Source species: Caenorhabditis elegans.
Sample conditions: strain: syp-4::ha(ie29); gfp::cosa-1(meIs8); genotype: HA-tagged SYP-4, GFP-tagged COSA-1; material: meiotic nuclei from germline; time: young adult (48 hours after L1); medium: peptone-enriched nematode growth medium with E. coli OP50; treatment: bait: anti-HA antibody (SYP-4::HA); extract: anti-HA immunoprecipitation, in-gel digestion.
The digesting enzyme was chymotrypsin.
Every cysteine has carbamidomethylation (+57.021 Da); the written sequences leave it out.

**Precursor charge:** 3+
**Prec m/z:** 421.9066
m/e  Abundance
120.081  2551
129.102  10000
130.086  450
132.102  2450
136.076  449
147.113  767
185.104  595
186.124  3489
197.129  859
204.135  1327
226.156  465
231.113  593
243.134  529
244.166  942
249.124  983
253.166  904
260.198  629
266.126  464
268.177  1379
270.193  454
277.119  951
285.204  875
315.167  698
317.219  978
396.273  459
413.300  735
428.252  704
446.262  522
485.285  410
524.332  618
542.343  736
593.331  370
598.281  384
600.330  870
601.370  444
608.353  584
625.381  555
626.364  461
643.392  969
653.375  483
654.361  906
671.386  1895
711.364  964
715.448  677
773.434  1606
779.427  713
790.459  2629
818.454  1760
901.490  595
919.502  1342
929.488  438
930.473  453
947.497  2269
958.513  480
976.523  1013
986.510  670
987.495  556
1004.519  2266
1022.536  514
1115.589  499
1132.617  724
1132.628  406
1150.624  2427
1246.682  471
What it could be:
1. KRKEEFEGKL - confident, 99%
Modifications: none; Calculated mass: 1262.6983 Da; Precursor mass error: -0.2 ppm; Explained intensity: 47%; Bond coverage: 8 of 9; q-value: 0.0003; Protein match: RRM domain-containing protein (hrpu-2, G4SPY0); Residues: 352-361; Taxon: Caenorhabditis elegans; Neutral mass: 1262.698 Da; Residues whose order the peaks leave open: K1-R2
Peak annotations: immonium F at 120.08, y1 at 132.10, y2 at 260.20, b2-NH3 at 268.18, b2 at 285.20, int. EGK at 315.17, y3 at 317.22, b3-NH3 at 396.27, b3 at 413.30, y4-H2O at 428.25, y4 at 446.26, b4-H2O at 524.33, b4 at 542.34, y5 at 593.33, a5 at 643.39, b5-H2O at 653.38, b5-NH3 at 654.36, b5 at 671.39, a6 at 790.46, b6 at 818.45, a7 at 919.50, b7-H2O at 929.49, b7-NH3 at 930.47, b7 at 947.50, a8 at 976.52, b8-H2O at 986.51, b8-NH3 at 987.50, b8 at 1004.52, b9-NH3 at 1115.59, b9 at 1132.62